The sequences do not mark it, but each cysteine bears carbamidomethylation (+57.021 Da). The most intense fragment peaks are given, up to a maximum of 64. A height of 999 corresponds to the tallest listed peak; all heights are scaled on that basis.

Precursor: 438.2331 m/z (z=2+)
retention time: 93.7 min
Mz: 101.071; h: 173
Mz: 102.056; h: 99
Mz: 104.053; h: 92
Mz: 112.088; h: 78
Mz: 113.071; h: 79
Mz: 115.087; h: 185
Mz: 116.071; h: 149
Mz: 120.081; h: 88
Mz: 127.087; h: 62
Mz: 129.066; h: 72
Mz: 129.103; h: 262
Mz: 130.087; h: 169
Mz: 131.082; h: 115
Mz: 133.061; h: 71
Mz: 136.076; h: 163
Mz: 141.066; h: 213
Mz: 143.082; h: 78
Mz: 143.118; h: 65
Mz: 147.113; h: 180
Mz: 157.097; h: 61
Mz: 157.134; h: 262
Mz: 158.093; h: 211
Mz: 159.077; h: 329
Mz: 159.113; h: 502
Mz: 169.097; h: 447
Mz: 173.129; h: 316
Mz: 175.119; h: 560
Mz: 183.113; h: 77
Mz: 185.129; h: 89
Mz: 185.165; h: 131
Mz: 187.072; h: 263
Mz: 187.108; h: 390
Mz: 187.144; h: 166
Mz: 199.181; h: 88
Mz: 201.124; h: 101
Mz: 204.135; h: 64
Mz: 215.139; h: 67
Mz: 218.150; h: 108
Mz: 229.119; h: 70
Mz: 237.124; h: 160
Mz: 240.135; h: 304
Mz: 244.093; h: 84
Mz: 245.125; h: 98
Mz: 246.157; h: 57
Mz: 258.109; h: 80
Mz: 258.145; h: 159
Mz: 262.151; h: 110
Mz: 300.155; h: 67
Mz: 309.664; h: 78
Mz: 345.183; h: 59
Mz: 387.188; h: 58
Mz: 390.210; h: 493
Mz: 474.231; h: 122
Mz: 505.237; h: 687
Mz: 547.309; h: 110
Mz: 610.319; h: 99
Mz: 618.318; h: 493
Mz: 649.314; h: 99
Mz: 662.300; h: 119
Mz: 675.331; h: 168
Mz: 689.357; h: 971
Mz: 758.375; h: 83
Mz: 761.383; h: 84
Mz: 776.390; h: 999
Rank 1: VSAIDQSR
Confidence: near certain
Other candidates: none
Modified residues: none
Formula: C35H62N12O14
Calculated monoisotopic mass: 874.4508 Da
Precursor mass error: +0.9 ppm
Matched intensity: 66%
Backbone bonds with an ion: 7 of 7
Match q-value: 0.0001
Neutral mass: 874.452 Da
Residues the ladder does not order: none
Marked peaks:
Mz: 101.071; h: 173; assignment: imm(Q)
Mz: 102.056; h: 99; assignment: ?
Mz: 104.053; h: 92; assignment: ?
Mz: 112.088; h: 78; assignment: imm(R-NH3)
Mz: 113.071; h: 79; assignment: ?
Mz: 115.087; h: 185; assignment: ?
Mz: 116.071; h: 149; assignment: ?
Mz: 120.081; h: 88; assignment: ?
Mz: 127.087; h: 62; assignment: ?
Mz: 129.066; h: 72; assignment: ?
Mz: 129.103; h: 262; assignment: ?
Mz: 130.087; h: 169; assignment: ?
Mz: 131.082; h: 115; assignment: internal-SA-CO
Mz: 133.061; h: 71; assignment: ?
Mz: 136.076; h: 163; assignment: ?
Mz: 141.066; h: 213; assignment: internal-SA-H2O
Mz: 143.082; h: 78; assignment: ?
Mz: 143.118; h: 65; assignment: ?
Mz: 147.113; h: 180; assignment: ?
Mz: 157.097; h: 61; assignment: ?
Mz: 157.134; h: 262; assignment: internal-AI-CO
Mz: 158.093; h: 211; assignment: y1-NH3
Mz: 159.077; h: 329; assignment: internal-SA
Mz: 159.113; h: 502; assignment: a2
Mz: 169.097; h: 447; assignment: b2-H2O
Mz: 173.129; h: 316; assignment: ?
Mz: 175.119; h: 560; assignment: y1
Mz: 183.113; h: 77; assignment: ?
Mz: 185.129; h: 89; assignment: internal-AI
Mz: 185.165; h: 131; assignment: ?
Mz: 187.072; h: 263; assignment: ?
Mz: 187.108; h: 390; assignment: b2
Mz: 187.144; h: 166; assignment: ?
Mz: 199.181; h: 88; assignment: ?
Mz: 201.124; h: 101; assignment: internal-ID-CO
Mz: 204.135; h: 64; assignment: ?
Mz: 215.139; h: 67; assignment: ?
Mz: 218.150; h: 108; assignment: ?
Mz: 229.119; h: 70; assignment: internal-ID
Mz: 237.124; h: 160; assignment: ?
Mz: 240.135; h: 304; assignment: b3-H2O
Mz: 244.093; h: 84; assignment: internal-DQ
Mz: 245.125; h: 98; assignment: y2-NH3
Mz: 246.157; h: 57; assignment: ?
Mz: 258.109; h: 80; assignment: ?
Mz: 258.145; h: 159; assignment: b3
Mz: 262.151; h: 110; assignment: y2
Mz: 300.155; h: 67; assignment: internal-AID
Mz: 309.664; h: 78; assignment: y5 2+
Mz: 345.183; h: 59; assignment: y6 2+
Mz: 387.188; h: 58; assignment: internal-SAID
Mz: 390.210; h: 493; assignment: y3
Mz: 474.231; h: 122; assignment: ?
Mz: 505.237; h: 687; assignment: y4
Mz: 547.309; h: 110; assignment: ?
Mz: 610.319; h: 99; assignment: ?
Mz: 618.318; h: 493; assignment: y5
Mz: 649.314; h: 99; assignment: ?
Mz: 662.300; h: 119; assignment: ?
Mz: 675.331; h: 168; assignment: ?
Mz: 689.357; h: 971; assignment: y6
Mz: 758.375; h: 83; assignment: y7-H2O
Mz: 761.383; h: 84; assignment: ?
Mz: 776.390; h: 999; assignment: y7

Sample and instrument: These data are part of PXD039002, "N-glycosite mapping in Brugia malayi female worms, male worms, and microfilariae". The biological material was derived from Brugia malayi. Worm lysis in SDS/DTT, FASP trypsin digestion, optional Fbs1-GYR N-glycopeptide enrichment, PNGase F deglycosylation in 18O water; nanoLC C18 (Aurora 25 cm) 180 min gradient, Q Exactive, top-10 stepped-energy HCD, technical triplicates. Recorded for this sample: material: whole worms; time: adult male; treatment: PNGase F deglycosylation in 18O water; extract: total tryptic peptides (no enrichment). Proteins were digested with trypsin. MS instrument: Q Exactive.